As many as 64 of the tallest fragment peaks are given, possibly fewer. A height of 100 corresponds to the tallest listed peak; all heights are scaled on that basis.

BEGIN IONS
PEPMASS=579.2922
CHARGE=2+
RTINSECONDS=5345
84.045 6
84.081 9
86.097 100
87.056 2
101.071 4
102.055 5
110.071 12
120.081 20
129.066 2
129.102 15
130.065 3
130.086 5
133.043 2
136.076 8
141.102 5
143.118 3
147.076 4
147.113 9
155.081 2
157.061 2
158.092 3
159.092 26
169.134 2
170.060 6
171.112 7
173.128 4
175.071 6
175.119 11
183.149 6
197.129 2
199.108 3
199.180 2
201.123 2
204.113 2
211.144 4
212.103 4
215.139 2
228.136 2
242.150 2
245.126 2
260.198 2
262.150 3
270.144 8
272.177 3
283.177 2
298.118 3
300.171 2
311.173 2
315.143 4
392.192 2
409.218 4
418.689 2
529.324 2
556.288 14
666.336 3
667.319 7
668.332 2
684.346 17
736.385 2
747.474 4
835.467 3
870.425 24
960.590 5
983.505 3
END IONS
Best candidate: SSIWQFFSR (confidence 0.99)
Elemental formula: C55H76N14O14 | Explained intensity: 64% | Bonds covered: 7 of 8 | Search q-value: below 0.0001 | Protein: C-Jun-amino-terminal kinase-interacting protein 4 (SPAG9, O60271) | Stretches of unproven order: none
Labelled peaks: Imm-Q-NH3 at 84.045; Imm-L/I at 86.097; Imm-Q at 101.071; Imm-F at 120.081; a2 at 147.076; b2-H2O at 157.061; y1-NH3 at 158.092; Imm-W at 159.092; internal SI-CO at 173.128; b2 at 175.071; y1 at 175.119; internal SI at 201.123; y2-NH3 at 245.126; y2 at 262.150; b3-H2O at 270.144; internal IW-CO at 272.177; internal IW at 300.171; internal WQ at 315.143; y3-NH3 at 392.192; y3 at 409.218; y4 at 556.288; y5-H2O at 666.336; y5-NH3 at 667.319; y5 at 684.346; y6 at 870.425; y7 at 983.505

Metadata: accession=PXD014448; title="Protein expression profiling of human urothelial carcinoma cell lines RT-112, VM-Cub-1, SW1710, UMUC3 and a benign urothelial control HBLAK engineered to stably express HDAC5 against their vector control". The sample was prepared from Homo sapiens. The study examines how stable lentiviral overexpression of HDAC5 changes the proteome of four urothelial carcinoma cell lines (RT112, VM-Cub-1, SW1710, UM-UC-3), each compared with its vector-only control. A benign immortalized urothelial cell line (HBLAK) with vector only was included as a non-cancerous reference. Recorded for this sample: strain: UM-UC-3; material: cultured cells; genotype: empty vector control; health: urothelial carcinoma; medium: DMEM GlutaMAX with 10% fetal calf serum. The digestion used trypsin. Which instrument and fragmentation? Q Exactive and HCD.